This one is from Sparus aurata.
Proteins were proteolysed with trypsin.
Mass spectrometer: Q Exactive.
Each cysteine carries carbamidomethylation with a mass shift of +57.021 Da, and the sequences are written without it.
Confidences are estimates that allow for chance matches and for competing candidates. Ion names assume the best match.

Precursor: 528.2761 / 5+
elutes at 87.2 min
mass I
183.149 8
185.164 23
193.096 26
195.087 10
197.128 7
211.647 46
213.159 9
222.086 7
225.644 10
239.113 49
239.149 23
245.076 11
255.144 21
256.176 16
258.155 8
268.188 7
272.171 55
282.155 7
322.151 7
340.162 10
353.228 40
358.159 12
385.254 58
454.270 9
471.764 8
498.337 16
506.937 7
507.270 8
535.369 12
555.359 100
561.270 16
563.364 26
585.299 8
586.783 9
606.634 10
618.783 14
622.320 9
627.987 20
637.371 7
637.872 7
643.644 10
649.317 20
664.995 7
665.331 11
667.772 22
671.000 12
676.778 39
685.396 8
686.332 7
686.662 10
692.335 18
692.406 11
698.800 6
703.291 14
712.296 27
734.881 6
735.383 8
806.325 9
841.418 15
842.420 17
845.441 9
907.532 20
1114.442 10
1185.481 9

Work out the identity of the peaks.
225.644 (b4++), 239.149 (b2-NH3), 256.176 (b2), 258.155 (y2-CH4SO), 322.151 (y2), 353.228 (b3), 535.369 (a5), 561.270 (y9++), 563.364 (b5), 586.783 (y10-CH4SO++), 606.634 (y15+++), 618.783 (y10++), 637.371 (b11++), 637.872 (b11++ isotope), 649.317 (y16+++), 692.335 (y5), 692.406 (b6)

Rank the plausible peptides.
VRPPLEQSRPLQDSADRLQEM(+15.99)R (confidence 99%)
Apparently also in the isolation window: THTMEGNLHDTDAMGIIPR (4+, m/z 528.00): 239.113 (b2), 272.171 (y2), 340.162 (b3), 385.254 (y3), 498.337 (y4), 555.359 (y5)